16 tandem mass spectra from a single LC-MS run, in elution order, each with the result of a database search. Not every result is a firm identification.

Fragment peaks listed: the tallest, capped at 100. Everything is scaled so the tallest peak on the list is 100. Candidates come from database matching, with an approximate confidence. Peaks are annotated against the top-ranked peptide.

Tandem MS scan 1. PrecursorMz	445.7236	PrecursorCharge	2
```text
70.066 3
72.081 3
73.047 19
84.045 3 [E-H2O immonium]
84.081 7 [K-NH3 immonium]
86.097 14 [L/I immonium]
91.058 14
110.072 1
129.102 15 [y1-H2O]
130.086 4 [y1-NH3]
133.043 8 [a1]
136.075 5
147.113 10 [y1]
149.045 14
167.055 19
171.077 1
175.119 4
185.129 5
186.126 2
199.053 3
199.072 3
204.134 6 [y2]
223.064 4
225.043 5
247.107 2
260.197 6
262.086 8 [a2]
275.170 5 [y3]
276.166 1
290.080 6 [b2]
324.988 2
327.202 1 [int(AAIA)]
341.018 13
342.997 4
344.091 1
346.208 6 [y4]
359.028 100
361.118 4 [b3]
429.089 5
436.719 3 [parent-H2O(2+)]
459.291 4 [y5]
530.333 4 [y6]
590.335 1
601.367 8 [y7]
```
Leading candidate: C[Carbamidomethyl]EAAIAAGK
P(correct): 99%
Runners-up: none
Molecular formula: C36H63N11O13S
Calculated monoisotopic mass: 889.4328 Da
Cleavages seen: 7 of 8
Neutral mass: 889.433 Da
Order not shown by the fragments: C1-E2

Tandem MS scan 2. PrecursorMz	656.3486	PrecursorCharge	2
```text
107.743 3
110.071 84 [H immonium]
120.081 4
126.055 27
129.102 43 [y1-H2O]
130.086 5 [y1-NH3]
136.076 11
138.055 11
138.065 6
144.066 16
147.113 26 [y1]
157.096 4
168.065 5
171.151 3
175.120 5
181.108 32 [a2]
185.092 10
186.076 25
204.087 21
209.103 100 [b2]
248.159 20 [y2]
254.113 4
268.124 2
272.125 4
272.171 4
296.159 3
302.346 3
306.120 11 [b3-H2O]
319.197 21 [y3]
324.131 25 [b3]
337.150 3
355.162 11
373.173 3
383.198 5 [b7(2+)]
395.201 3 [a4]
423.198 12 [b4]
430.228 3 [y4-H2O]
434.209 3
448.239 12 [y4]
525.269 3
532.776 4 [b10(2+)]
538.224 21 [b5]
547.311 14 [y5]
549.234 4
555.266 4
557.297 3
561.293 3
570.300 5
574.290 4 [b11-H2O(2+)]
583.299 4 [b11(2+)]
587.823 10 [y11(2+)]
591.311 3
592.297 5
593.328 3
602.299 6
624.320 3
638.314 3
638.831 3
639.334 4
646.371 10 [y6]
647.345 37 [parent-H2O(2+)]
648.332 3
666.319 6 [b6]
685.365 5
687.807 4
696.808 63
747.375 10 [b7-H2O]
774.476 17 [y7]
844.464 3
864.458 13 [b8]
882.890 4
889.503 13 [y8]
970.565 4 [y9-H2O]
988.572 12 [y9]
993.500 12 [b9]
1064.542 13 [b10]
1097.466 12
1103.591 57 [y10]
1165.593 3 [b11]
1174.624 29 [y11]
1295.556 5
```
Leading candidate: HADVDKVVEATK
P(correct): 99%
Runners-up: none
Molecular formula: C56H94N16O20
Calculated monoisotopic mass: 1310.6830 Da
Cleavages seen: 11 of 11
Neutral mass: 1310.683 Da
Order not shown by the fragments: none

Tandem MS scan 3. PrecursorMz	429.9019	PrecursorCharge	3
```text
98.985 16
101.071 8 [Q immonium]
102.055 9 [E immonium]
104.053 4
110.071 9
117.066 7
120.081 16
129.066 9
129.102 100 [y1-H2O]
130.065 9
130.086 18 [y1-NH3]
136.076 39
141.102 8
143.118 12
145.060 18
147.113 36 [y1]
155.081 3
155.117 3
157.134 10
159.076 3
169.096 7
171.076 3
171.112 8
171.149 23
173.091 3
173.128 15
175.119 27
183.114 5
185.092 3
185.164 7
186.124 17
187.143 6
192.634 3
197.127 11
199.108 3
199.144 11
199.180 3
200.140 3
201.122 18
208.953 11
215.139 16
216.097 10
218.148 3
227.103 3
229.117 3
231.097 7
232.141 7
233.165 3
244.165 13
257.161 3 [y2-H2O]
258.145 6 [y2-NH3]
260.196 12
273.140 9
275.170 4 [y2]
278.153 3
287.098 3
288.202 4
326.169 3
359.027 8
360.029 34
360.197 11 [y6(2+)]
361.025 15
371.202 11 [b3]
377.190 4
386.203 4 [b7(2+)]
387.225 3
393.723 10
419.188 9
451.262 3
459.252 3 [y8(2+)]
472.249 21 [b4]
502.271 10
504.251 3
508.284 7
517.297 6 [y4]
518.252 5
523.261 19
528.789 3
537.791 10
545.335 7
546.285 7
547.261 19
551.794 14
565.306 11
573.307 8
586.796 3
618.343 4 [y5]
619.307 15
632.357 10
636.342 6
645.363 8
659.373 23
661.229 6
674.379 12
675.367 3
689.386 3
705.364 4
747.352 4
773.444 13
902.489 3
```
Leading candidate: RVDTPTTLEQK
P(correct): 90%
Runners-up: none
Molecular formula: C54H94N16O20
Calculated monoisotopic mass: 1286.6830 Da
Cleavages seen: 7 of 10
Neutral mass: 1286.684 Da
Order not shown by the fragments: R1-D3, L8-E9

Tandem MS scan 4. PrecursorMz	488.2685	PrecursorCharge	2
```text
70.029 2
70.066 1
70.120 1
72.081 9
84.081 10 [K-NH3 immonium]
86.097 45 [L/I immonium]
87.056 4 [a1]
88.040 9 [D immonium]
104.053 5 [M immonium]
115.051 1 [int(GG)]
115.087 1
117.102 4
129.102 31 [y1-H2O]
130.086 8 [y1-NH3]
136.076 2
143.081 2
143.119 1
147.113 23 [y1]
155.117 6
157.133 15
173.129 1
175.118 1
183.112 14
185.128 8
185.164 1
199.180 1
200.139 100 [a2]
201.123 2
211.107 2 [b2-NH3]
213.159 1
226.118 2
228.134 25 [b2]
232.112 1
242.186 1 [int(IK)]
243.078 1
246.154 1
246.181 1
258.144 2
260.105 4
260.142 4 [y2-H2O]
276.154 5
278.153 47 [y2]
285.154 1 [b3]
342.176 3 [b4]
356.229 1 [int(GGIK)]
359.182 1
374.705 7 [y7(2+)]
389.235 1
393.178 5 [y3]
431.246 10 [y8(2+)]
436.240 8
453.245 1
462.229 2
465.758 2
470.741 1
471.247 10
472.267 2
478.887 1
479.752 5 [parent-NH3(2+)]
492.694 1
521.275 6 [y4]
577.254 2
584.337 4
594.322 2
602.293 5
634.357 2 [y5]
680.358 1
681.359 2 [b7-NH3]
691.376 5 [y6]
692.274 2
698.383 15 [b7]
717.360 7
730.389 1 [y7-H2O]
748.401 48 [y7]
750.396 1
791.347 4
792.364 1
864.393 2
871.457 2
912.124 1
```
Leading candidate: NLGGIKDMK
P(correct): 99%
Runners-up: none
Molecular formula: C41H74N12O13S
Calculated monoisotopic mass: 974.5219 Da
Cleavages seen: 8 of 8
Neutral mass: 974.522 Da
Order not shown by the fragments: none

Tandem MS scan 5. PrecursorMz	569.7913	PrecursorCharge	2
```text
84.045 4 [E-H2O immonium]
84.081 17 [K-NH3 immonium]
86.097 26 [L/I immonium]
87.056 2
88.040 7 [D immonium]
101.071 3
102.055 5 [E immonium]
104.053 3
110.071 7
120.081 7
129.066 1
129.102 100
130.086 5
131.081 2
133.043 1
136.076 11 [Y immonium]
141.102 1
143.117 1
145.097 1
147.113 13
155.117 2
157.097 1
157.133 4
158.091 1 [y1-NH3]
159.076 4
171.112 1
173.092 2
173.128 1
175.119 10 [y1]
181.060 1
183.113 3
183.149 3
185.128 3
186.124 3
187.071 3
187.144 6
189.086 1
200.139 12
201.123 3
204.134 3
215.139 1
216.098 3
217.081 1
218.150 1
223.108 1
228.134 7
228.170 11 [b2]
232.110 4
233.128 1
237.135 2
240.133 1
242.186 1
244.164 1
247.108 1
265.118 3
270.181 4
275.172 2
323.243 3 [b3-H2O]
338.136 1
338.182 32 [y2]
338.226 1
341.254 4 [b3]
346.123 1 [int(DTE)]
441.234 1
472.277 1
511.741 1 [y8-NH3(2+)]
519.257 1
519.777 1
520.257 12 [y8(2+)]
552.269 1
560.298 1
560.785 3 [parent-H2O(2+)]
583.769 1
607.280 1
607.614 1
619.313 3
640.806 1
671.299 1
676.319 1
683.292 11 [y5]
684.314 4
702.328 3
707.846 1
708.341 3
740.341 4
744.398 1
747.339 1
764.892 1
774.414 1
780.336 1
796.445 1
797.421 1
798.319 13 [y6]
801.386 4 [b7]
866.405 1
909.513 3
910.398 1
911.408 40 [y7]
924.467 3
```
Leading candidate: VKLDTEDYR
P(correct): 75%
Runners-up: VKIDTEDYR, 20%
Neutral mass: 1137.568 Da

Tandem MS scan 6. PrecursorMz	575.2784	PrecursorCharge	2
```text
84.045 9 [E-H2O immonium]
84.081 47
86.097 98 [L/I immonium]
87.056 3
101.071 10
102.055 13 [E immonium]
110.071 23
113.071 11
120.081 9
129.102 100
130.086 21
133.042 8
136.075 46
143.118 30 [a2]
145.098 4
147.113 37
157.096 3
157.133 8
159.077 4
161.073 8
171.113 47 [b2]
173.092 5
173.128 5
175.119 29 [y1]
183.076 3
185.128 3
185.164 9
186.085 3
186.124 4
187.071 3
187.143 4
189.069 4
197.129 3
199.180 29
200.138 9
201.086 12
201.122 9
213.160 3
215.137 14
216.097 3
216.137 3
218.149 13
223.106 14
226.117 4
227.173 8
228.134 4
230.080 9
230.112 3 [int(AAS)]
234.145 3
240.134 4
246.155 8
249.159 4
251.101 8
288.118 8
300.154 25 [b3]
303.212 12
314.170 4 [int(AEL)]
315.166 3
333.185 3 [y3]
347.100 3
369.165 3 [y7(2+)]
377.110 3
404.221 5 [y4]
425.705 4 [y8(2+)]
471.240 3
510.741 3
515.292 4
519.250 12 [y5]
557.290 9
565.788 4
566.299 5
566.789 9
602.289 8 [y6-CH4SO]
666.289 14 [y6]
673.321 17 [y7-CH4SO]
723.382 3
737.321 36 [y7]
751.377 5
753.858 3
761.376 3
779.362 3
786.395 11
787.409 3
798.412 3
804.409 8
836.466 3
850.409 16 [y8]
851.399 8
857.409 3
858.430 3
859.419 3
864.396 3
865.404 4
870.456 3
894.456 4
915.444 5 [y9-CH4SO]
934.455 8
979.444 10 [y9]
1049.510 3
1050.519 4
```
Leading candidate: VAELAM[Oxidation]DAASR
P(correct): 90%
Runners-up: none
Molecular formula: C46H80N14O18S
Calculated monoisotopic mass: 1148.5496 Da
Cleavages seen: 8 of 10
Neutral mass: 1148.542 Da
Order not shown by the fragments: V1-A2, A9-S10

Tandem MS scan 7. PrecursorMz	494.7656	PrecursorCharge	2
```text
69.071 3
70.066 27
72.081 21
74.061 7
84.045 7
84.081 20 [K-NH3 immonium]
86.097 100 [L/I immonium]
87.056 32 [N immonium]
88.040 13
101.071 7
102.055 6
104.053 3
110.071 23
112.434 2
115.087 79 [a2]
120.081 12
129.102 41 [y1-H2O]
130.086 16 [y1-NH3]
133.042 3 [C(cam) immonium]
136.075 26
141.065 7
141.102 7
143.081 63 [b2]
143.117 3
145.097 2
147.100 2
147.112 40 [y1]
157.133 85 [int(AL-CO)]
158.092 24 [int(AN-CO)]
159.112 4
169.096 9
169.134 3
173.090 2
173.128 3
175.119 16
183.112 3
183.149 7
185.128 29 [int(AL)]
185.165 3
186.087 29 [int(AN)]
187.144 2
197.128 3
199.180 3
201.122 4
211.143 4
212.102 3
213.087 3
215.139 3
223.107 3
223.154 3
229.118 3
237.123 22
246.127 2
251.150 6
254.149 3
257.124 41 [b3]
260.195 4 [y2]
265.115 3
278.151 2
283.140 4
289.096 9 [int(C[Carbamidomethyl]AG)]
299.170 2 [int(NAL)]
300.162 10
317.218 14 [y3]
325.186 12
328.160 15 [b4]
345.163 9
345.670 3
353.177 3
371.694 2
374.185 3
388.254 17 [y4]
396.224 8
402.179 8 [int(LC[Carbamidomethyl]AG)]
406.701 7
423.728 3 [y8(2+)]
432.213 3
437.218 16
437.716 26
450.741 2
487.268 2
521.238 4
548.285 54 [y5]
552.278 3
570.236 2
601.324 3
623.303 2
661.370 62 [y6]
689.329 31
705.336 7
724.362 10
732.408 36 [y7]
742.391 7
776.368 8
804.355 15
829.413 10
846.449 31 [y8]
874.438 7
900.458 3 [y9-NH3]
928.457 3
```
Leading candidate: AANALC[Carbamidomethyl]AGIK
P(correct): 99%
Runners-up: none
Molecular formula: C41H73N13O13S
Calculated monoisotopic mass: 987.5172 Da
Cleavages seen: 8 of 9
Neutral mass: 987.517 Da
Order not shown by the fragments: none

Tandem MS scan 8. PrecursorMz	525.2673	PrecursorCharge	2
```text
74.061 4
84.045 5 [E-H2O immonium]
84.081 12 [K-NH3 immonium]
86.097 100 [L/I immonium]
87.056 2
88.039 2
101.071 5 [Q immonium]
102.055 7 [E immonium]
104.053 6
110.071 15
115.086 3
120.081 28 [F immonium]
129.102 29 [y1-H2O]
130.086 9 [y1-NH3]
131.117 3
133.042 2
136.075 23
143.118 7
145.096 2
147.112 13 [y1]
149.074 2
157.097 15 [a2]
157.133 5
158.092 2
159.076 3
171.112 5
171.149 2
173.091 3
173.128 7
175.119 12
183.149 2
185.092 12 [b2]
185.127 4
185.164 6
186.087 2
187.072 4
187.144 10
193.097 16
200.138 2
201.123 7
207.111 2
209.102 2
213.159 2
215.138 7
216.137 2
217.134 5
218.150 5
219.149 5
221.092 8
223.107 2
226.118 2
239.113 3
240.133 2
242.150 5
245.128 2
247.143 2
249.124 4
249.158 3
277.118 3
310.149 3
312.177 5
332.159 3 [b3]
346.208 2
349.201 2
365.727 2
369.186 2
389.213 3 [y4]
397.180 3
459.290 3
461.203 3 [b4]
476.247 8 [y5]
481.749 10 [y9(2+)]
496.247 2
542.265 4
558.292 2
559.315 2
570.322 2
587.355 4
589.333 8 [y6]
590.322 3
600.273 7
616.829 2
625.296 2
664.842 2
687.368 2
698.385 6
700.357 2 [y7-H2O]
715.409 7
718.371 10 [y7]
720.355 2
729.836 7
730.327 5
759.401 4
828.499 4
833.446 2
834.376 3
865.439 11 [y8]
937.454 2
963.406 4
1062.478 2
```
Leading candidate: SPFELSGGQK
P(correct): 99%
Runners-up: none
Molecular formula: C46H72N12O16
Calculated monoisotopic mass: 1048.5189 Da
Cleavages seen: 7 of 9
Neutral mass: 1048.520 Da
Order not shown by the fragments: G7-Q9

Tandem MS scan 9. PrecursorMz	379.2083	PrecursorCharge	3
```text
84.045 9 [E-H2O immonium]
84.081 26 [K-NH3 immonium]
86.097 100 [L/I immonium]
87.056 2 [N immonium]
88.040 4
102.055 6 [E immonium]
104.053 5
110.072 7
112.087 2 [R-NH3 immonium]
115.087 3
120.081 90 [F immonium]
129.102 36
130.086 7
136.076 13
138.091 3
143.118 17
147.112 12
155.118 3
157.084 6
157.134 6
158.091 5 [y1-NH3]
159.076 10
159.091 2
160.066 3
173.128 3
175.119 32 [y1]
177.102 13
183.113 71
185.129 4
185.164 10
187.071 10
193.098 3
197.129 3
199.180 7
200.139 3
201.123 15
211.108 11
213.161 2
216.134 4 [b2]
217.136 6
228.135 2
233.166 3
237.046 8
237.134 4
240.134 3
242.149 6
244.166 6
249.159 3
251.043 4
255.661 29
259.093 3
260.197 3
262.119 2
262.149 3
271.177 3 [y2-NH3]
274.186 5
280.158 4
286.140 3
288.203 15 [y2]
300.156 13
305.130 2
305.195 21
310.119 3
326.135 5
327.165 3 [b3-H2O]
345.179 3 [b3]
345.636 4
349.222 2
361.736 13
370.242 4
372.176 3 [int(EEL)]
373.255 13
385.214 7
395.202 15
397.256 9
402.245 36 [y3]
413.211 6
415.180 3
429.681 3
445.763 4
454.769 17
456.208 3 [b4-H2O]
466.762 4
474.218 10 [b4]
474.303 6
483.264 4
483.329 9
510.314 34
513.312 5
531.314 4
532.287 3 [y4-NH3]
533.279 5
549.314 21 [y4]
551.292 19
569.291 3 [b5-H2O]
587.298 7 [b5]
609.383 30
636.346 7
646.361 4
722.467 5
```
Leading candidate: SKEELFNLR
P(correct): 99%
Runners-up: none
Molecular formula: C50H82N14O16
Calculated monoisotopic mass: 1134.6033 Da
Cleavages seen: 7 of 8
Neutral mass: 1134.603 Da
Order not shown by the fragments: S1-K2
Further peaks fit a co-eluting peptide: EVDAIVHVVR [z=3] - y2 274.186, y3 373.255, b4 415.180, y4 510.314, y5 609.383, y6 722.467

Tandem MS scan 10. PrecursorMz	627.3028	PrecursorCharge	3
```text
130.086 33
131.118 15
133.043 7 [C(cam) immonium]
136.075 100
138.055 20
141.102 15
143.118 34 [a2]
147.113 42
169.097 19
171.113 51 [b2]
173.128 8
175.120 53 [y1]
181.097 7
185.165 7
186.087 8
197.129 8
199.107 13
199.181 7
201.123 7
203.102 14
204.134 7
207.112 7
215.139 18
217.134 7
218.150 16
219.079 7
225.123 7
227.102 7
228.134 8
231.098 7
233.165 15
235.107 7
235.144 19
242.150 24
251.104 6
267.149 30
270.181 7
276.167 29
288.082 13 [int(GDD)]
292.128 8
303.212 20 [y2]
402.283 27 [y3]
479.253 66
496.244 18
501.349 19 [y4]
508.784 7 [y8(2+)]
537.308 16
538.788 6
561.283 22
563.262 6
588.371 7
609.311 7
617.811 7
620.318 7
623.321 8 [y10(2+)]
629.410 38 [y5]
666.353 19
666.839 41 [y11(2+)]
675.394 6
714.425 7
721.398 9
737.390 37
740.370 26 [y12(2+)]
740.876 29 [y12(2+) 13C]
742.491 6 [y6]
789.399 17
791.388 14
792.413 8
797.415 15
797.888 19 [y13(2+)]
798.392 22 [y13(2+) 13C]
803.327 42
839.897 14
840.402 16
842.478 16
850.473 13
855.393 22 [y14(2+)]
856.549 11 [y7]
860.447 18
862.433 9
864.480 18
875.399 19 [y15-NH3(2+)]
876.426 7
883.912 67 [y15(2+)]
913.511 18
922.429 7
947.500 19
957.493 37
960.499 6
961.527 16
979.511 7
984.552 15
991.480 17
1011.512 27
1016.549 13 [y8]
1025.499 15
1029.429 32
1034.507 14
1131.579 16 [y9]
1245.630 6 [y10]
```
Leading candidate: IGDDFSNDC[Carbamidomethyl]NIQVVKR
P(correct): 99%
Runners-up: none
Molecular formula: C78H126N24O28S
Calculated monoisotopic mass: 1878.8894 Da
Cleavages seen: 15 of 15
Neutral mass: 1878.887 Da
Order not shown by the fragments: none

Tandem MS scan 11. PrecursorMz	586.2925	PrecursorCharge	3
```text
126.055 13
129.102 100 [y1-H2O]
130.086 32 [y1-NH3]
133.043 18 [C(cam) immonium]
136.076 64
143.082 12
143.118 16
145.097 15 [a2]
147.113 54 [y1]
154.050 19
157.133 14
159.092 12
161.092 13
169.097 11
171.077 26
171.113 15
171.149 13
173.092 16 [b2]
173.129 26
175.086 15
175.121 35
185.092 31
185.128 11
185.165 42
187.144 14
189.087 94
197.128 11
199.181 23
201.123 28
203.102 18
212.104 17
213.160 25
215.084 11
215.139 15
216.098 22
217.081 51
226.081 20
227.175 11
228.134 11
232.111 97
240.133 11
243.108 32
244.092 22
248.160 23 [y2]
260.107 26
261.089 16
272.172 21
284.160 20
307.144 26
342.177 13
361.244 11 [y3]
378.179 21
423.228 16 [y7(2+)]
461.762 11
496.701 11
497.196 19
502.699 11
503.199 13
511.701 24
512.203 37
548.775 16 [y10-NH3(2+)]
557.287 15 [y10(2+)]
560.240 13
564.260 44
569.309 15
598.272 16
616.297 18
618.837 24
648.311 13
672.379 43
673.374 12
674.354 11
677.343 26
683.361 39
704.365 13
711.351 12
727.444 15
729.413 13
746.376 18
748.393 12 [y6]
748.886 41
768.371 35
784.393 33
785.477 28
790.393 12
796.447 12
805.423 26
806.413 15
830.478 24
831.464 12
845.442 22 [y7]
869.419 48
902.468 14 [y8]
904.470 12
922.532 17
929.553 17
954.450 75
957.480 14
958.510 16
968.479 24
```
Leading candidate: ATNELDPNGPC[Carbamidomethyl]QVITK
P(correct): 90%
Runners-up: none
Molecular formula: C73H121N21O27S
Calculated monoisotopic mass: 1755.8461 Da
Cleavages seen: 8 of 15
Neutral mass: 1755.856 Da
Order not shown by the fragments: A1-T2, N3-D6, P7-N8, C11-V13

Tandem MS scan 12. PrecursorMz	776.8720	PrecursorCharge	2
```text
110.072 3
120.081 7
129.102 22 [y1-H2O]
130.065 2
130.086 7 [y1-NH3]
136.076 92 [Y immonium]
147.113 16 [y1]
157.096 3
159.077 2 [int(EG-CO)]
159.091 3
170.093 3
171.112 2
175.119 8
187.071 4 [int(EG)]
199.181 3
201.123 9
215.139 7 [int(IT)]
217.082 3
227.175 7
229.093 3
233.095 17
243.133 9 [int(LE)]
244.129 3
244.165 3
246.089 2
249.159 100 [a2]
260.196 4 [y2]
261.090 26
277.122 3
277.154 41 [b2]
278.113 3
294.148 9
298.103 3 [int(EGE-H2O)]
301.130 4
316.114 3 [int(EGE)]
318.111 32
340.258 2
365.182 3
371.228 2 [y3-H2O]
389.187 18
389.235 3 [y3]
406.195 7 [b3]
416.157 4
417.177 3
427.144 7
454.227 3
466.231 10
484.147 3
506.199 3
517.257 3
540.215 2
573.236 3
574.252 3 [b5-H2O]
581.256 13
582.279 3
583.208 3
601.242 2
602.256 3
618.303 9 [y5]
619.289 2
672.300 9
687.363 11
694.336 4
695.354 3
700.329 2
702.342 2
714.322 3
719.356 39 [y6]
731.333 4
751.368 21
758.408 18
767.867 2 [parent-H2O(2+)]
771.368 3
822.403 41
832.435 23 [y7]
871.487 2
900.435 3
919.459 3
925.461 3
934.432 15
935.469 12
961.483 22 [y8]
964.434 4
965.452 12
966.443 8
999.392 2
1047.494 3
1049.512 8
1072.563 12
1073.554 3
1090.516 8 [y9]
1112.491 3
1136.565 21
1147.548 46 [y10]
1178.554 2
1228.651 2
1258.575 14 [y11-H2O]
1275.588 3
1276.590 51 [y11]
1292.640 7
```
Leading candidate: YLEGEEITNDELK
P(correct): 99%
Runners-up: none
Molecular formula: C67H105N15O27
Calculated monoisotopic mass: 1551.7304 Da
Cleavages seen: 10 of 12
Neutral mass: 1551.729 Da
Order not shown by the fragments: Y1-L2, N9-D10

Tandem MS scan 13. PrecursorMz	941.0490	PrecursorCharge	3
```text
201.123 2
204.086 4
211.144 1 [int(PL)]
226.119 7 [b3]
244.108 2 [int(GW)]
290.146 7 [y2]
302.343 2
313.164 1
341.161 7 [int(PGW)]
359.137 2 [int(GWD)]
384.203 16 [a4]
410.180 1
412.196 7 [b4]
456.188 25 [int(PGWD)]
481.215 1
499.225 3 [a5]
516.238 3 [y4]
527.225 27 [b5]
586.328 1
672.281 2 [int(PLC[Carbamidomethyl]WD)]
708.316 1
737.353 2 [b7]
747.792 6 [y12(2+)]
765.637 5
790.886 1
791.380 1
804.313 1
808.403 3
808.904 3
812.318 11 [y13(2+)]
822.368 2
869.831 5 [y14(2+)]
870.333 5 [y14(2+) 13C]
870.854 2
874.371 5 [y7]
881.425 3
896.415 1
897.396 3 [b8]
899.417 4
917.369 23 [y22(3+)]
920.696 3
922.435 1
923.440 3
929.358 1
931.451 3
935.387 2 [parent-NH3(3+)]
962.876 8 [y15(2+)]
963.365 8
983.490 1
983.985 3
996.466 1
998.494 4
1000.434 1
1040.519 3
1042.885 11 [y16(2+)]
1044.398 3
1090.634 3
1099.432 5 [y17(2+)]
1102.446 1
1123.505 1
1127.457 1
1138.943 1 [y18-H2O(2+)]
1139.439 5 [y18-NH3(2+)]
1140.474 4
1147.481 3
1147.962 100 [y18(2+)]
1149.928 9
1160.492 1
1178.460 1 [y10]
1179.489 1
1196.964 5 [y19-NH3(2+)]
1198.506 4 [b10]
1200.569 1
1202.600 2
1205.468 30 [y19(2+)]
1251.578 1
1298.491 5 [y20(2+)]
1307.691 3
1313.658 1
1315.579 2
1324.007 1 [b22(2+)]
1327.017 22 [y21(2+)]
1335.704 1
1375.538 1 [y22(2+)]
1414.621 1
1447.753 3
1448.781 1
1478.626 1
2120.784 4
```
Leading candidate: APGWDPLC[Carbamidomethyl]WDEC[Carbamidomethyl]RGSC[Carbamidomethyl]PTC[Carbamidomethyl]PEDR
P(correct): 99%
Runners-up: none
Molecular formula: C116H169N35O40S4
Calculated monoisotopic mass: 2820.1149 Da
Cleavages seen: 16 of 22
Neutral mass: 2820.125 Da
Order not shown by the fragments: C12-R13, G14-C16, P17-C19, P20-E21

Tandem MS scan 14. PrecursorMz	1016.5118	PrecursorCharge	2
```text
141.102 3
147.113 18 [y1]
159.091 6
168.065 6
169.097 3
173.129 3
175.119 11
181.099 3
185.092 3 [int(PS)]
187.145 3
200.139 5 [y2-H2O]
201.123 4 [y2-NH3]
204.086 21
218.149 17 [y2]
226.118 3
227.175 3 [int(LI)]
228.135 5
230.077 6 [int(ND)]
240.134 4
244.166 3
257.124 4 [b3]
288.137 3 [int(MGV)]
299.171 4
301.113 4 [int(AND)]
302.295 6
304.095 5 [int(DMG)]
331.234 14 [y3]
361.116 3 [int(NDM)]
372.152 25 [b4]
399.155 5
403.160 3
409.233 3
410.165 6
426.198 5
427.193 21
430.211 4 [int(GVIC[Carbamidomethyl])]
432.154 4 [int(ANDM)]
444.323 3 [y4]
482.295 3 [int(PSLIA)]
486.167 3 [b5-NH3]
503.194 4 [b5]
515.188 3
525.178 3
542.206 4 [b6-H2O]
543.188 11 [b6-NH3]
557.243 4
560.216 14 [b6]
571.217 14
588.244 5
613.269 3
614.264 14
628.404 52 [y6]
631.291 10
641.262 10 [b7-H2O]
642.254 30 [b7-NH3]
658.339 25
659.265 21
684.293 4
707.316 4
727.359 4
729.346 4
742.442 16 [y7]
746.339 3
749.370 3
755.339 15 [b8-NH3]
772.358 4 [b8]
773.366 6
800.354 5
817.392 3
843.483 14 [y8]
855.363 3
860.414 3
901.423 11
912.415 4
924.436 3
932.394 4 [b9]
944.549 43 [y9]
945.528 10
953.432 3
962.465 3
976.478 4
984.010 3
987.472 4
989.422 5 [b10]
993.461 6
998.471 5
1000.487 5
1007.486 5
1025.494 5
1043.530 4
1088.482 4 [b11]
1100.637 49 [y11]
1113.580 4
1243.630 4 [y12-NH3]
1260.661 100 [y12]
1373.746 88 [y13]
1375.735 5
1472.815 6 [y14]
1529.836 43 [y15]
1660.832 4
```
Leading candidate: AANDMGVIC[Carbamidomethyl]GVTTNPSLIAK
P(correct): 99%
Runners-up: none
Molecular formula: C85H146N24O29S2
Calculated monoisotopic mass: 2031.0129 Da
Cleavages seen: 16 of 19
Neutral mass: 2031.009 Da
Order not shown by the fragments: A1-N3, P15-S16

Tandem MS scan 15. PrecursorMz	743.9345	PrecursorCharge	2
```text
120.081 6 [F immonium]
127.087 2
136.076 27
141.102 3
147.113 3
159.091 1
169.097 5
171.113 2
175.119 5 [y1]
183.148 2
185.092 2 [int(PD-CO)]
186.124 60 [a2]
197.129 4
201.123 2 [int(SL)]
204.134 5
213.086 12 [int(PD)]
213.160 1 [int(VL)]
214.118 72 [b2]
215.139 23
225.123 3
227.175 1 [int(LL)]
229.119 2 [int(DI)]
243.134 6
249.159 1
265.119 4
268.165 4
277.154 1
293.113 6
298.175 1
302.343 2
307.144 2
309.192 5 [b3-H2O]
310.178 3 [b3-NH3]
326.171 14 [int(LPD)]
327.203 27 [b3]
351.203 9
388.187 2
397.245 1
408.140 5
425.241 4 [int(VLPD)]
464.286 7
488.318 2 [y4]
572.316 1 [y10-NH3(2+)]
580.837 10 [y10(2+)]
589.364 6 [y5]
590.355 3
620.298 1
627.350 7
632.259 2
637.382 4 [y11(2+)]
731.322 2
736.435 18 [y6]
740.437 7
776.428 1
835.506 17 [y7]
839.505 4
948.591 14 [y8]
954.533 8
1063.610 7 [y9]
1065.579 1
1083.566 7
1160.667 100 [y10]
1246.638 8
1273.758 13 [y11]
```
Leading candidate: NVLPDIVFTSLLR
P(correct): 99%
Runners-up: none
Molecular formula: C69H115N17O19
Calculated monoisotopic mass: 1485.8555 Da
Cleavages seen: 9 of 12
Neutral mass: 1485.854 Da
Order not shown by the fragments: N1-V2, S10-L12

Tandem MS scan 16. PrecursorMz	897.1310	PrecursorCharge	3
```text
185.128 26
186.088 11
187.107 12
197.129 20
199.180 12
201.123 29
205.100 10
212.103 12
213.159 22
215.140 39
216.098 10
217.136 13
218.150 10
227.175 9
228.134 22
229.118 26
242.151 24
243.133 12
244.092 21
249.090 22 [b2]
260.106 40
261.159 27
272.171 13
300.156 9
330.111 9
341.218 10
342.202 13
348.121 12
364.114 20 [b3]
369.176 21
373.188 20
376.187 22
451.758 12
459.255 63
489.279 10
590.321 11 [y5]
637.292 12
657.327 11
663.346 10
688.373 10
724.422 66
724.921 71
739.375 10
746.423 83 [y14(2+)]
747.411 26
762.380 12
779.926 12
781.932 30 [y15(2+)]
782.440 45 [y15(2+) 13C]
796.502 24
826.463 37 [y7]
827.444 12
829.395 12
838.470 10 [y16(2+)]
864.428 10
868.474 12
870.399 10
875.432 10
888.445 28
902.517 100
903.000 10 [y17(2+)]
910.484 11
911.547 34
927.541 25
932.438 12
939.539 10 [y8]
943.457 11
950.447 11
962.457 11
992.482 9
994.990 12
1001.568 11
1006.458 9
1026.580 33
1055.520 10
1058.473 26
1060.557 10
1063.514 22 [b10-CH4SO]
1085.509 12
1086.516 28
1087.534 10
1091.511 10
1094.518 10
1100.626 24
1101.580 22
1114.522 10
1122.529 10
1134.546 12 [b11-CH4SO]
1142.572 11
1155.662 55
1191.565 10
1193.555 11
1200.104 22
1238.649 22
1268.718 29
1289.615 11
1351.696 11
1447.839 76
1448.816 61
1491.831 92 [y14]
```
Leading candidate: M[Oxidation]TDFGAFVELAPGVDALLHVSQISR
P(correct): 90%
Runners-up: none
Molecular formula: C120H189N31O37S
Calculated monoisotopic mass: 2688.3581 Da
Cleavages seen: 9 of 24
Neutral mass: 2688.371 Da
Order not shown by the fragments: M1-T2, F4-V8, P12-L17, H19-V20, S21-R25

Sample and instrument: The proteins had been digested by trypsin.